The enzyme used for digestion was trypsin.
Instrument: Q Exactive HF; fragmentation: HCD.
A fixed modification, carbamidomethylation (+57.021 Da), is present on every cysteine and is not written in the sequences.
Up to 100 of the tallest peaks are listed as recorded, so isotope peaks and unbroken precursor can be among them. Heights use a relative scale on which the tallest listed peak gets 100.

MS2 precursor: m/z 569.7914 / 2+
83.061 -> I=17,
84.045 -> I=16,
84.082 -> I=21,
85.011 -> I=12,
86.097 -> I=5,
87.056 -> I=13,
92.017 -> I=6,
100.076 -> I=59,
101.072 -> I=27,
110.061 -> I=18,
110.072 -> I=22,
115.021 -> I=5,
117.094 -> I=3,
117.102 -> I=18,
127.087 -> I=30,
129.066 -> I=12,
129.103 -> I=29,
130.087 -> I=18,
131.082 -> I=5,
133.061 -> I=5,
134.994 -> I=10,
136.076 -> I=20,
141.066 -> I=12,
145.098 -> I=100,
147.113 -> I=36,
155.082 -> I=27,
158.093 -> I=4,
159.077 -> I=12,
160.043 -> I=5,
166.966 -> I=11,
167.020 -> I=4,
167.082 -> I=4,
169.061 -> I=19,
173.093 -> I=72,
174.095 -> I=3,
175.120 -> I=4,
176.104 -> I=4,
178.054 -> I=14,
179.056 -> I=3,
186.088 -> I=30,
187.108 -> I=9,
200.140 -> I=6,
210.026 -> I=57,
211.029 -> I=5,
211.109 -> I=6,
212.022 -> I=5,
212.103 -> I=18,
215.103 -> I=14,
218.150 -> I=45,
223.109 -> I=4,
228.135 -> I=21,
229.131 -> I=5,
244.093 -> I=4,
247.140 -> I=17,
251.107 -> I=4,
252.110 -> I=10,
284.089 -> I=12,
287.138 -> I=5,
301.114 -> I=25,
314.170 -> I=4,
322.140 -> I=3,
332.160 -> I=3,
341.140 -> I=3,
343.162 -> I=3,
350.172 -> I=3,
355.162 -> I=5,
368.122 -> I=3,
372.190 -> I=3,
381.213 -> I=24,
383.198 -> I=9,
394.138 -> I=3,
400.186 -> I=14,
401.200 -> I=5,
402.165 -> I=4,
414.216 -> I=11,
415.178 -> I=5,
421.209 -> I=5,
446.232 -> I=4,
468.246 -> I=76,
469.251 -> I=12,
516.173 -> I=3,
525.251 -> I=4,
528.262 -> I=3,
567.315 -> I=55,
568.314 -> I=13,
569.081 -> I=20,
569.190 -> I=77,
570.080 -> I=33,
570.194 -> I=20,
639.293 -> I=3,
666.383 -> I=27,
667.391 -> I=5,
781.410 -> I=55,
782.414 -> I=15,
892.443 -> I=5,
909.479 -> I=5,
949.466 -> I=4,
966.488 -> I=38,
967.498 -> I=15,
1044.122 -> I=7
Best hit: ATGQDVVSYAK - 99%
Error: +1.4 ppm | Matched intensity: 59% | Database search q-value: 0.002 | Measured neutral mass: 1137.568 Da
Ion assignments: imm. Q-NH3 84.045 | imm. K-NH3 84.082 | imm. Q 101.072 | y1-H2O 129.103 | y1-NH3 130.087 | internal TG-CO 131.082 | imm. Y 136.076 | internal TG-H2O 141.066 | a2 145.098 | y1 147.113 | b2-H2O 155.082 | internal GQ-CO 158.093 | internal TG 159.077 | b2 173.093 | b2 isotope 174.095 | internal GQ 186.088 | internal VS 187.108 | y2-H2O 200.140 | b3-H2O 212.103 | internal DV 215.103 | y2 218.150 | internal QD 244.093 | internal TGQ 287.138 | internal GQD 301.114 | internal DVV 314.170 | internal SYA 322.140 | internal VSY-H2O 332.160 | internal QDV 343.162 | internal VSY 350.172 | y3 381.213 | internal GQDV 400.186 | internal DVVS 401.200 | internal TGQD 402.165 | internal VSYA 421.209 | y8-H2O 2+ 446.232 | y4 468.246 | y4 isotope 469.251 | y5 567.315 | y5 isotope 568.314 | y6 666.383 | y6 isotope 667.391 | y7 781.410 | y7 isotope 782.414 | y8-NH3 892.443 | y9-NH3 949.466 | y9 966.488 | y9 isotope 967.498